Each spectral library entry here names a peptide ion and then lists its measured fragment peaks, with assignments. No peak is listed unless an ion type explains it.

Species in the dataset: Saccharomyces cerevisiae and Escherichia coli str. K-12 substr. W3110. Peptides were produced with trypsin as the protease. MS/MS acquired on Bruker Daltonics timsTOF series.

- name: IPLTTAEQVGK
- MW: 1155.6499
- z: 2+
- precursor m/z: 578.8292
- 211.14  50 b2
- 303.20  124 y3
- 329.14  59 int. AEQ
- 417.22  54 y8++
- 430.19  59 int. TAEQ
- 431.26  68 y4
- 522.29  441 y10++
- 560.30  201 y5
- 613.32  168 y6-H2O
- 631.34  205 y6
- 714.38  62 y7-H2O
- 732.39  350 y7
- 833.43  999 y8
- 854.47  70 b8
- 946.51  436 y9
- 1025.56  286 y10-H2O
- 1043.58  95 y10
- 1156.65  253 parent
Certainty: very strong, 99%

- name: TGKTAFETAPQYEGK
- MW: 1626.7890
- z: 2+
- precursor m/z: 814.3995
- 388.22  217 b4
- 459.26  176 b5
- 496.24  171 y4
- 624.30  151 y5
- 703.35  120 y6-H2O
- 721.35  495 y6
- 792.39  520 y7
- 893.43  604 y8
- 907.44  226 b9
- 1022.48  769 y9
- 1169.54  522 y10
- 1240.59  346 y11
- 1341.63  204 y12
- 1469.73  999 y13
Certainty: very strong, 99%

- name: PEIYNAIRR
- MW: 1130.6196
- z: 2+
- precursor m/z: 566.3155
- 227.10  51 b2
- 299.17  17 int. NAI
- 312.20  11 a3
- 340.19  55 b3
- 453.28  17 y7++
- 509.28  20 y8-NH3++
- 515.33  12 y4
- 600.27  15 b5-NH3
- 612.36  61 y5-NH3
- 629.38  28 y5
- 775.42  125 y6-NH3
- 792.45  104 y6
- 888.50  95 y7-NH3
- 905.54  59 y7
- 957.52  54 b8
- 1016.55  70 y8-H2O
- 1034.57  142 y8
- 1131.63  999 parent
Certainty: very strong, 99%

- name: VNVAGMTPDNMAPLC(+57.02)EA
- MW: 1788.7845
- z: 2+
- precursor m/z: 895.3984
- 290.08  161 int. C(+57.02)E
- 313.18  132 b3
- 371.17  202 int. PLC(+57.02)
- 379.12  346 y3
- 384.23  53 b4
- 441.25  70 b5
- 492.21  109 y4
- 529.21  70 int. PDNMA
- 555.26  118 b6-NH3
- 571.26  156 y5-H2O
- 572.29  234 b6
- 589.26  999 y5
- 642.29  103 y6-H2O
- 645.34  115 a7
- 655.31  240 b7-H2O
- 656.30  48 b7-NH3
- 660.30  743 y6
- 673.33  244 b7
- 1117.47  599 y10
- 1183.51  200 b12-H2O
- 1201.53  607 b12
- 1218.51  197 y11
Certainty: very strong, 99%